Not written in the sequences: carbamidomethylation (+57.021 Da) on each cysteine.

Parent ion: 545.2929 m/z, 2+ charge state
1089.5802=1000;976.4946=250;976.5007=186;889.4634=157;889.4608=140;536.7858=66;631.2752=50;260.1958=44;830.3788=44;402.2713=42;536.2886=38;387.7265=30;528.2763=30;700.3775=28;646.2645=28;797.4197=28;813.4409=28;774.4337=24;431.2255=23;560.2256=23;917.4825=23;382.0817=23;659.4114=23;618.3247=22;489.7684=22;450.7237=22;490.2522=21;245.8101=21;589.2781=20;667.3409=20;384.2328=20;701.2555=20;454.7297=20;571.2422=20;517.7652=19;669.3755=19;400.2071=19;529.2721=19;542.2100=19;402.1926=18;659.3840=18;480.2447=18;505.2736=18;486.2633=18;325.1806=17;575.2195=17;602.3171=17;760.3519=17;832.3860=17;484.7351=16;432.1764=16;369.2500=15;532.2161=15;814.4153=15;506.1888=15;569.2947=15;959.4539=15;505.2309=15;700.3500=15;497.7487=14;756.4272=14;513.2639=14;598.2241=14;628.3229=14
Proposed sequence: LSDDEKAALK
Estimated confidence: confident, 99%
Modifications: none
Monoisotopic mass: 1088.5714 Da
Stretches of unproven order: L9-K10
Assigned peaks: 1089.58 (precursor); 976.49 (y9); 889.46 (y8); 536.79 (precursor-NH3^2+); 260.20 (y2); 830.38 (b8); 402.27 (y4); 536.29 (precursor-H2O^2+); 387.73 (y7^2+); 774.43 (y7); 560.23 (b5); 659.41 (y6); 542.21 (b5-H2O); 480.24 (y9-NH3^2+); 959.45 (y9-NH3); 756.43 (y7-H2O)

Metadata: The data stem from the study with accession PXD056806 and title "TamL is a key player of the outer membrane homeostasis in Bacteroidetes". Biological source: Flavobacterium johnsoniae. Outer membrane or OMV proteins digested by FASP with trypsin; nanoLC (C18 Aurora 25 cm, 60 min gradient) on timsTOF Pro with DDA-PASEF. The peptides result from digestion with trypsin. The instrument in this experiment was timsTOF Pro.